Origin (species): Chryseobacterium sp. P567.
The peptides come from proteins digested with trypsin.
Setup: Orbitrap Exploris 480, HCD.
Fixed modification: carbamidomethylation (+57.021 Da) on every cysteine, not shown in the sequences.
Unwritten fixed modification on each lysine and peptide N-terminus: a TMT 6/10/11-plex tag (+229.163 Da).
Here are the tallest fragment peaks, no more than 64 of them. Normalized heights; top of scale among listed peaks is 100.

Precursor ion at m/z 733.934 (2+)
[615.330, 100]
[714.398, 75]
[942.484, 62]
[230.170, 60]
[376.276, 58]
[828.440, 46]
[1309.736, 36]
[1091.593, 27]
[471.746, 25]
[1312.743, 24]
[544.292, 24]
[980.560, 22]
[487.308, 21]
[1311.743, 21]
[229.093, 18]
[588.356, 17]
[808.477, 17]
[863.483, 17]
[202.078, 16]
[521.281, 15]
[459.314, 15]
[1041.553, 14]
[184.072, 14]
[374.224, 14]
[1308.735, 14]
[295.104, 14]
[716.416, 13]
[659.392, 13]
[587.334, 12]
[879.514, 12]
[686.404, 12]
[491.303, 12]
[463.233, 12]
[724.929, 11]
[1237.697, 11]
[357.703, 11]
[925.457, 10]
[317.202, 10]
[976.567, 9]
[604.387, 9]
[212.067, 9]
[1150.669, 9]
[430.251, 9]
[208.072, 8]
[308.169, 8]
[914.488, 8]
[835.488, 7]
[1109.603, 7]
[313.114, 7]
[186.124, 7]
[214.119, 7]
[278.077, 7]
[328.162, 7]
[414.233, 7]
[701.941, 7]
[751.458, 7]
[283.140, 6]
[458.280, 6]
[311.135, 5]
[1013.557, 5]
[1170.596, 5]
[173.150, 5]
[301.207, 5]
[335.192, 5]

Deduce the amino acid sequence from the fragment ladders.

The neutral mass is 1465.853 Da for the 2+ precursor at m/z 733.934.

The y series is read from the C-terminus and starts from water plus a proton (19.018):
y1 376.276: +357.258 = K(+229.16)
y2 491.303: +115.027 = D
y3 604.387: +113.084 = L/I
y4 751.458: +147.071 = F
y5 808.477: +57.019 = G
y6 879.514: +71.037 = A
y7 980.560: +101.046 = T
y9 1150.669: +170.109 = a gap that may be A + V, or G + L/I (this step gives no order)
Mass difference, last y ion to MH+: 316.19 = S with the terminal +229.16

b ions, from the N-terminus, starting at a proton (1.007):
b1 317.202: +316.195 = S with the terminal +229.16
b2 374.224: +57.022 = G
b3 487.308: +113.084 = L/I
b4 588.356: +101.048 = T
b5 659.392: +71.036 = A
b6 716.416: +57.024 = G
b7 863.483: +147.067 = F
b8 976.567: +113.084 = L/I
b9 1091.593: +115.026 = D
What remains between the final b ion and the whole peptide (MH+, less water)? 357.26 = K(+229.16)

We match the spectrum to SGITAGFIDK, calculated mass 1465.855 Da. These steps cannot tell L from I.

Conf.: 0.99
Peak identities: 230.170 -> whole tag; 317.202 -> b1; 374.224 -> b2; 376.276 -> y1; 459.314 -> a3; 487.308 -> b3; 491.303 -> y2; 588.356 -> b4; 604.387 -> y3; 659.392 -> b5; 716.416 -> b6; 724.929 -> precursor-H2O²⁺; 751.458 -> y4; 808.477 -> y5; 835.488 -> a7; 863.483 -> b7; 879.514 -> y6; 976.567 -> b8; 980.560 -> y7; 1091.593 -> b9; 1150.669 -> y9